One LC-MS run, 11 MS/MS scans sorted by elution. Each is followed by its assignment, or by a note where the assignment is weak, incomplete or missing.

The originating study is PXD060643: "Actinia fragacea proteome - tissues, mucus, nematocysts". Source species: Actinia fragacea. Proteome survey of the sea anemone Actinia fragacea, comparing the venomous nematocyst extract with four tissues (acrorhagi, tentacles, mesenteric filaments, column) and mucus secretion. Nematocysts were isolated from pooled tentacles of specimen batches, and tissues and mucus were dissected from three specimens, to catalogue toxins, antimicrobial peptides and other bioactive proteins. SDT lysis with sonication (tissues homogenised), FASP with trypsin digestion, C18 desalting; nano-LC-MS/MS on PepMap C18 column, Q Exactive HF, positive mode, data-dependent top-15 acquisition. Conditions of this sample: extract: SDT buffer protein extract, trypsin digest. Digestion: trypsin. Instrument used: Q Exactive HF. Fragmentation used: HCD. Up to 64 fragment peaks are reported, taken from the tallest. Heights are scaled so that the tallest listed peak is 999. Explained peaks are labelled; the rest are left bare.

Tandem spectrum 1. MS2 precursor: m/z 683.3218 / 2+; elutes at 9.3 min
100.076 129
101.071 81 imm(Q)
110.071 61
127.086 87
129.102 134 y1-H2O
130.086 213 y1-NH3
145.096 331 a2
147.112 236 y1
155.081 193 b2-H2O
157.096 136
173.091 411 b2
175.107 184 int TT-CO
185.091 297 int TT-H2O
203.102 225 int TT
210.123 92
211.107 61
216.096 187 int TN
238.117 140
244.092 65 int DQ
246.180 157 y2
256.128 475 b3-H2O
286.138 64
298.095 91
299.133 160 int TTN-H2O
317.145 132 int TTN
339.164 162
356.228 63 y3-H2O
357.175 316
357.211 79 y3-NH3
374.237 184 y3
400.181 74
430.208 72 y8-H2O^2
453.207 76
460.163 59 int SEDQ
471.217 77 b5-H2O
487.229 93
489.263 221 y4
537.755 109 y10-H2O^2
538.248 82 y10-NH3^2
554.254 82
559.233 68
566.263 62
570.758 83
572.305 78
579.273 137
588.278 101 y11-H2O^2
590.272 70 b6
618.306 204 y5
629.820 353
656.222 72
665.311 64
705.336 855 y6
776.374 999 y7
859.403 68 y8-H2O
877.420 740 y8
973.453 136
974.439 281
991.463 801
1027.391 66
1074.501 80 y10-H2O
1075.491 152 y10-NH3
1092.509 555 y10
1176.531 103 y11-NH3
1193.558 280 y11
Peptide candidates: {"ATTNTTASEDQVK": "70%", "ATNTTTASEDQVK": "5%"}

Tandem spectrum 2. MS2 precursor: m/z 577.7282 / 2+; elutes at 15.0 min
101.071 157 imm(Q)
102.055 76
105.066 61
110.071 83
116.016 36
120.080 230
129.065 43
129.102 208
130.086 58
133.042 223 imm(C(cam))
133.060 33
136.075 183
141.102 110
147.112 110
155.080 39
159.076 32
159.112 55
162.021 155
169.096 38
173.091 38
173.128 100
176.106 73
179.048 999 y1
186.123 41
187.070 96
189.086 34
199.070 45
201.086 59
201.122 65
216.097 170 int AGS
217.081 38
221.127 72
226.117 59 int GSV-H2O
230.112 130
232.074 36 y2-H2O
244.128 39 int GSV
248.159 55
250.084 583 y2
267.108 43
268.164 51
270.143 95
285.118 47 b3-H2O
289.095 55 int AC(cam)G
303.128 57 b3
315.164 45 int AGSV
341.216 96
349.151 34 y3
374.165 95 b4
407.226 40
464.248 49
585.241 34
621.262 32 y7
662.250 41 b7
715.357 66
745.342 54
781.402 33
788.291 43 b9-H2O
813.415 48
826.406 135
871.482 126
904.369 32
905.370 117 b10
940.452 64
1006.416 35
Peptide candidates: {"SSQAC(cam)GAGSVAC(cam)": "98%"}
Intensity explained: 45%
Peptide ends: one end was not made by the enzyme

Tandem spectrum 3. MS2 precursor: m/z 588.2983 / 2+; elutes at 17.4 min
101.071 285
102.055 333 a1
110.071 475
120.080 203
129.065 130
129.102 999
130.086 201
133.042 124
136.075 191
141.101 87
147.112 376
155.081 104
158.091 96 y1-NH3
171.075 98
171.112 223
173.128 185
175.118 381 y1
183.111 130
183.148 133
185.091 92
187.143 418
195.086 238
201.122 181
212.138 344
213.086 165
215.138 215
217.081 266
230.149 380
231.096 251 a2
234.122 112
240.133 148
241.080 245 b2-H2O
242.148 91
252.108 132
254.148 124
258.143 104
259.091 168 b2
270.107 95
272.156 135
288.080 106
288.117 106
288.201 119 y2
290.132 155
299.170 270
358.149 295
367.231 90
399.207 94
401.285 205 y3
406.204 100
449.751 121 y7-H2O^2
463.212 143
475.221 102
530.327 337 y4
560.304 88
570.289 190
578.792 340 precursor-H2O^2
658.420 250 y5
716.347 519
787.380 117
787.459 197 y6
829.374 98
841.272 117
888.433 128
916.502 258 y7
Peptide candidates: {"EEEEKELLR with an M+1 precursor": "99%"}
Intensity explained: 25%

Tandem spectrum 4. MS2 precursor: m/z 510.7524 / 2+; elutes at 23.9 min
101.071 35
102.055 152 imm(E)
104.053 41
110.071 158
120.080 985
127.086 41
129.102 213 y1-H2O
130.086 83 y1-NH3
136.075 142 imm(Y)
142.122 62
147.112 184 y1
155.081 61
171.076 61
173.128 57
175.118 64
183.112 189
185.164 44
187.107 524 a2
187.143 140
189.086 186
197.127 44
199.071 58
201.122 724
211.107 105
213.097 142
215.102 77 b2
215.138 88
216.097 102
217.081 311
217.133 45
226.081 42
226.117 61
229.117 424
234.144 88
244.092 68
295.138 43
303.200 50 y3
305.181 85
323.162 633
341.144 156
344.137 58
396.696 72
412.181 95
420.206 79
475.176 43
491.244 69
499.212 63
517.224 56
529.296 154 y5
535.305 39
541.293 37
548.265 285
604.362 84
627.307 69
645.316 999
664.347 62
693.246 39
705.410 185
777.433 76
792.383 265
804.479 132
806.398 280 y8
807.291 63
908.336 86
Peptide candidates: {"DVGGYPEGVK": "65%"}

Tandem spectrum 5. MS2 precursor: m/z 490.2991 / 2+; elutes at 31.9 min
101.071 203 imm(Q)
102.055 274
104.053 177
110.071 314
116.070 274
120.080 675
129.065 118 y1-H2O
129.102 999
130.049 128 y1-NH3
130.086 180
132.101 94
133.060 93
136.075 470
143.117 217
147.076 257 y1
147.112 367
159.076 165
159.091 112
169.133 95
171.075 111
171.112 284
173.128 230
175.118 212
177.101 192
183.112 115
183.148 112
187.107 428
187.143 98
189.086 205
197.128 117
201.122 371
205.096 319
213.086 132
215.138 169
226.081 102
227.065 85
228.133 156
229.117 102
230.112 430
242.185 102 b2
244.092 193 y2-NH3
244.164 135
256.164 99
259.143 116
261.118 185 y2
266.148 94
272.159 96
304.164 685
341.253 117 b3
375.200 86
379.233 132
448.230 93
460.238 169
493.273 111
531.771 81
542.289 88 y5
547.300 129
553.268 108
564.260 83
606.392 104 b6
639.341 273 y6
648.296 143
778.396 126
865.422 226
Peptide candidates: {"LKVPPAINQ": "85%"}
Intensity explained: 14%
Peptide ends: one end was not made by the enzyme

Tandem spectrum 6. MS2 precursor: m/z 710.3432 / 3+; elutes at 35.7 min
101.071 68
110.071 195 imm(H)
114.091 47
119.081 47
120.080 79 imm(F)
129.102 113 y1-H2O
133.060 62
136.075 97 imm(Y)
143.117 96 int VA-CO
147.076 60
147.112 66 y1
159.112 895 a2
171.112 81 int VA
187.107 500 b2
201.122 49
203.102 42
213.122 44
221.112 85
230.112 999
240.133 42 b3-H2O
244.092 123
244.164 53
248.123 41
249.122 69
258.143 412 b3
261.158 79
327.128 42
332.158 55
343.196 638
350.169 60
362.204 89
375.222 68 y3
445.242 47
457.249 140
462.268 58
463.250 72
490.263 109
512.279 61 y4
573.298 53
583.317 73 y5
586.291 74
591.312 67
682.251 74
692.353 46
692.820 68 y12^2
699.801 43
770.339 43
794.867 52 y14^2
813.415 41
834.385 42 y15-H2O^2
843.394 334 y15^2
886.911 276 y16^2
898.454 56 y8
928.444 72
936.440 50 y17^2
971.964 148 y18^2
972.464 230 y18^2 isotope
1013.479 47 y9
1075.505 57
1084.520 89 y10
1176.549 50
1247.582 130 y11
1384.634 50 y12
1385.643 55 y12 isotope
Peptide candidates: {"SVAVSPGFHYADSEVAHVEK": "99%"}
Intensity explained: 54%
Peptide ends: one end was not made by the enzyme

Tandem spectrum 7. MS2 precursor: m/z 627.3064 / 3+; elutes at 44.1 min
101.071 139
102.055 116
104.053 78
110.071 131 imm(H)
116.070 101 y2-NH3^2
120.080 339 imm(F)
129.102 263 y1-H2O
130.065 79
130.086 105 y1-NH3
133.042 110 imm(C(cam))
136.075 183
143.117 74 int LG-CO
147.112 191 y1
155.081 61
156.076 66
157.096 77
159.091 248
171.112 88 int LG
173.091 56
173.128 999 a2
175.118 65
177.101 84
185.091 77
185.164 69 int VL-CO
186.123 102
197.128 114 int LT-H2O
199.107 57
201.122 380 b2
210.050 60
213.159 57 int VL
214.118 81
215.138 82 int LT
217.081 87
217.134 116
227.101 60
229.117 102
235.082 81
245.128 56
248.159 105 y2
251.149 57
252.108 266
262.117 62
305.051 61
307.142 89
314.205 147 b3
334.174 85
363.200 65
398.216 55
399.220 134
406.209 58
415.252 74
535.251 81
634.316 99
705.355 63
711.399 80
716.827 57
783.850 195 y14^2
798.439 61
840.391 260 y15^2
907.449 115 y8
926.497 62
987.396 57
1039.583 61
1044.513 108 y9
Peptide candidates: {"TVLGC(cam)TGFHGDC(cam)LTLTK": "85%"}
Intensity explained: 52%
Peptide ends: one end was not made by the enzyme

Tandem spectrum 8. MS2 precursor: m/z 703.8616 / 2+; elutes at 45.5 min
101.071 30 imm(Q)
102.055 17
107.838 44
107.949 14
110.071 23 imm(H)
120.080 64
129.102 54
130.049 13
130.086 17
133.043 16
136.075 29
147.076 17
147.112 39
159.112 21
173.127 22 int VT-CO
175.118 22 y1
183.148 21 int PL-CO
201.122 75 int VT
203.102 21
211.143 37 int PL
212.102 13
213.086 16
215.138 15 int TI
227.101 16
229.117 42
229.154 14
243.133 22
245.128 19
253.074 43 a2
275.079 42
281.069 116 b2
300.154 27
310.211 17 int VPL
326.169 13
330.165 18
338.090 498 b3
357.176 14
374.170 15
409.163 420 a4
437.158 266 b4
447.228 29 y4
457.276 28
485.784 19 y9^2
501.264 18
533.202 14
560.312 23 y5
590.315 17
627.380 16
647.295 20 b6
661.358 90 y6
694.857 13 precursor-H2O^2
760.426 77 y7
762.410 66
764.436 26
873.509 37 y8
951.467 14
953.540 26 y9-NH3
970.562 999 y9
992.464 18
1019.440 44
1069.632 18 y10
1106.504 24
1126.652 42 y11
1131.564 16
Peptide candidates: {"C(pyrocam)HGVPLVTISQGR": "75%"}

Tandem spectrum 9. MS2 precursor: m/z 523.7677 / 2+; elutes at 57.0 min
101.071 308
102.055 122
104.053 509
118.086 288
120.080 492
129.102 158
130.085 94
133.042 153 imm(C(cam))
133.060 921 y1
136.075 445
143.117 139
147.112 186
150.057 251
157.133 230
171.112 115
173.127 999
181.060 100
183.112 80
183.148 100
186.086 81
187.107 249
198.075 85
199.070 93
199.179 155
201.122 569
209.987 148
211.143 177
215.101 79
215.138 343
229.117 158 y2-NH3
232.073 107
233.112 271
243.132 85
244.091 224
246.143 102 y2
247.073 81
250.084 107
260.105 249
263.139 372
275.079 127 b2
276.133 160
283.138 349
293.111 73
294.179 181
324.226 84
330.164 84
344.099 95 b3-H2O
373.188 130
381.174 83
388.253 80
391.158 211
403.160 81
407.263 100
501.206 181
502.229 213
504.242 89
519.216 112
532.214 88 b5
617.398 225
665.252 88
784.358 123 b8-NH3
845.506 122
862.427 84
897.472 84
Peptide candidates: {"NC(cam)SIGLVGLN": "60%"}

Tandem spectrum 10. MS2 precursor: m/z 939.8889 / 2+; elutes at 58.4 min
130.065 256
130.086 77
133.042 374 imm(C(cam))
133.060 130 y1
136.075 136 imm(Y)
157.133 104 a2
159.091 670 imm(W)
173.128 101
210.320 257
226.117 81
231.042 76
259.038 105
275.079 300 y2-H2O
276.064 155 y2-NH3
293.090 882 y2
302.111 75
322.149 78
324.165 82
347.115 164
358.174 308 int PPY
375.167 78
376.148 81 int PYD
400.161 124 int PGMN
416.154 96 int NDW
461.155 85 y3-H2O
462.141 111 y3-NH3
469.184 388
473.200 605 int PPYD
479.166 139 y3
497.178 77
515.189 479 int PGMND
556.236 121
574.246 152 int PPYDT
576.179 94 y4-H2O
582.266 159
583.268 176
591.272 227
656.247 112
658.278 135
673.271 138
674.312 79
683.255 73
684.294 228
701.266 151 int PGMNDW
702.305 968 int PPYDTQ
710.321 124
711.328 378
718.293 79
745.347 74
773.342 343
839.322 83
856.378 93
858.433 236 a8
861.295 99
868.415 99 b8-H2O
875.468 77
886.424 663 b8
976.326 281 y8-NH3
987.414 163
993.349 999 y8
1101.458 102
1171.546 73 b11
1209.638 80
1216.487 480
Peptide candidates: {"AIPPYDTQPGMNDWC(cam)N": "90%"}
Intensity explained: 61%
Peptide ends: one end was not made by the enzyme

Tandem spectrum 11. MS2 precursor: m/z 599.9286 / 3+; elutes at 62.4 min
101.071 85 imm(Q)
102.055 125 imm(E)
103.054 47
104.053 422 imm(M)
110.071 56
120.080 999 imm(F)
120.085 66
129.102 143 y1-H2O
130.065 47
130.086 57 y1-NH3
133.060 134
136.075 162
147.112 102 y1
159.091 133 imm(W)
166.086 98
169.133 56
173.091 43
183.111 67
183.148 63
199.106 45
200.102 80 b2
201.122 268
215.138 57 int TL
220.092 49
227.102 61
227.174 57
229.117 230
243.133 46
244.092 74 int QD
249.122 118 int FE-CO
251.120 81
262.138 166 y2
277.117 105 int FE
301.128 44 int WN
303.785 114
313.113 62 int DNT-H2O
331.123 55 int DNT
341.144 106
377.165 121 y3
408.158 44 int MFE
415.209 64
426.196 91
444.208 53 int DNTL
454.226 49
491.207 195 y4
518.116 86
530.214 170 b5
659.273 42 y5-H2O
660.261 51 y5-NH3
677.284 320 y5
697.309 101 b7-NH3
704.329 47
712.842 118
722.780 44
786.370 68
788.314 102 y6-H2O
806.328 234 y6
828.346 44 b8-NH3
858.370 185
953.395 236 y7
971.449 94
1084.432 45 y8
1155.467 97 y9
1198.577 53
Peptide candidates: {"AQDNTLAMFEWNDDK": "99%"}
Intensity explained: 63%
Peptide ends: one end was not made by the enzyme